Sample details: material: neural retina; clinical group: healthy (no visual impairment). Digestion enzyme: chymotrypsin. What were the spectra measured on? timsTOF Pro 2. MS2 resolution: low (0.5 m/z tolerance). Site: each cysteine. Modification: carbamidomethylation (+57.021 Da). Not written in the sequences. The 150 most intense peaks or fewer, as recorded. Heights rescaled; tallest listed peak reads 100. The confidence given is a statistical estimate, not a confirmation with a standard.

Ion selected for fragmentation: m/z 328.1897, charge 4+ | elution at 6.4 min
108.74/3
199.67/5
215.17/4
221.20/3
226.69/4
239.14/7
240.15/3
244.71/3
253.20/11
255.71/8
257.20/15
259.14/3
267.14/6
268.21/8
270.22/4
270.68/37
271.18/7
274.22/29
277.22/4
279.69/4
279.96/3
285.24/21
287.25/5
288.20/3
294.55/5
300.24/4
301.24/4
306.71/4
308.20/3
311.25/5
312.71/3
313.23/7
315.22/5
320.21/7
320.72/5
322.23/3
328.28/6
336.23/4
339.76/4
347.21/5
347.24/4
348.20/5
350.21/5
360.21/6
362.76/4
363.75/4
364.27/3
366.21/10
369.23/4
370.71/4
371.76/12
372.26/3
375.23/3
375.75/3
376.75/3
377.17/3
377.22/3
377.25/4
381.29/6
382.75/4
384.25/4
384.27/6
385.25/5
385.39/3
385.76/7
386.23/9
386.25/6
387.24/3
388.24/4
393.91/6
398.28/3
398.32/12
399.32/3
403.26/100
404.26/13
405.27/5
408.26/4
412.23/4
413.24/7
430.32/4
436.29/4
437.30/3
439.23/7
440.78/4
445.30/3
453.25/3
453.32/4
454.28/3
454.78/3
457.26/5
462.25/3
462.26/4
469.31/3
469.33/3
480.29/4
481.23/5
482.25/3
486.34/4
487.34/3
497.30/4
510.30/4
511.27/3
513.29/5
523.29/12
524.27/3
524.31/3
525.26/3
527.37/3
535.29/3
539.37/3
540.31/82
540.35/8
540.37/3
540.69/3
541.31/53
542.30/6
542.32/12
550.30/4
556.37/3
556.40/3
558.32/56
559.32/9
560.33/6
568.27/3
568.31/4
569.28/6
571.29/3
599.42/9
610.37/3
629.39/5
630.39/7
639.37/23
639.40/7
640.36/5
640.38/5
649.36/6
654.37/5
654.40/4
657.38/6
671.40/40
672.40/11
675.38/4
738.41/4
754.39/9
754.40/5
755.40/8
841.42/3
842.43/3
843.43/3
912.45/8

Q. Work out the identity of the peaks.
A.
* 274.22 = y2 +VR
* 403.26 = y3 +E
* 540.31 = y4 +H
* 270.68 = y4++
* 639.37 = y5 +V
* 754.39 = y6 +D
* 841.42 = y7 +S
* 912.45 = y8 +A
* 270.22 = b2 +IR
* 398.32 = b3 +K
* 469.31 = b4 +A
* 556.40 = b5 +S
* 671.40 = b6 +D
* 257.20 = y2-NH3
* 523.29 = y4-NH3
* 253.20 = b2-NH3
* 386.23 = y3-NH3 or b7++
* 399.32 = b3 isotope
* 404.26 = y3 isotope
* 524.27 = y4-NH3 isotope
* 672.40 = b6 isotope

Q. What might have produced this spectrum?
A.
  IRKASDVHEVR | 0.99